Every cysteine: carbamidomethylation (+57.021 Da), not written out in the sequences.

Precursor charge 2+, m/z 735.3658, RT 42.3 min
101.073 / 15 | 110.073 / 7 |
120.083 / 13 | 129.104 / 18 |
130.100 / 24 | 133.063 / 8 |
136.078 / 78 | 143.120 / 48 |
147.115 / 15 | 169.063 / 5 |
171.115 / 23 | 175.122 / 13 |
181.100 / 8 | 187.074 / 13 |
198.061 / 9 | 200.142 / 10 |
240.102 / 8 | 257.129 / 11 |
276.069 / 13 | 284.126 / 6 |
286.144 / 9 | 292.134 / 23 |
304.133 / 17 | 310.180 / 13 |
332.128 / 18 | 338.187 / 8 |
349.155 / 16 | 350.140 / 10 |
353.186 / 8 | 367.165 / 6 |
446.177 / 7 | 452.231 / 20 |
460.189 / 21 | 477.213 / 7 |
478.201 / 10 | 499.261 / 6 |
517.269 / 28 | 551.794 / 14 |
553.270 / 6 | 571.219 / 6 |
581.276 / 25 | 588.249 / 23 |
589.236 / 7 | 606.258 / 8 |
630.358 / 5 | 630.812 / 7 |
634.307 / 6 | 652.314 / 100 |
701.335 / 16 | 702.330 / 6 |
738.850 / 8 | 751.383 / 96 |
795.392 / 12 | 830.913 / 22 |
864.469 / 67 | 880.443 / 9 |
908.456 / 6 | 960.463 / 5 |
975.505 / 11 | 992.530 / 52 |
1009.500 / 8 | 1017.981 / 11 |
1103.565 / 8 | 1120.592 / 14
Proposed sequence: EGYQQLVAENYR 0.99
Chemical formula: C64H96N18O22
Calculated monoisotopic mass: 1468.6947 Da
Error: +15.2 ppm
Explained intensity: 70%
Order taken from the database: E1-G2
Ion assignments: y5 652.31, y6 751.38, imm. Y 136.08, y7 864.47, y8 992.53, int. VA-CO 143.12, y4 581.28, b5-H2O 588.25, int. VA 171.12, int. YQ 292.13, b4-H2O 460.19, y3 452.23, b3-H2O 332.13, b6-H2O 701.34, int. GYQ 349.16, imm. Q 101.07, y9 1120.59, y9-H2O²⁺ 551.79, b2 187.07, y1 175.12, y8-NH3 975.51, int. QQ 257.13, b4 478.20, b3 350.14, b5 606.26, y9-NH3 1103.57, y2 338.19, b5-NH3 589.24, int. GYQQ 477.21, y5-H2O 634.31, b2-H2O 169.06

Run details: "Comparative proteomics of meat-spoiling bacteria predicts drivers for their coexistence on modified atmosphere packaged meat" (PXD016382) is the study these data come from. Conditions of this sample: material: bacterial cells; medium: meat simulation medium; time: exponential growth phase. The digesting enzyme was trypsin. Note that the data were acquired on Q Exactive HF-X with HCD fragmentation.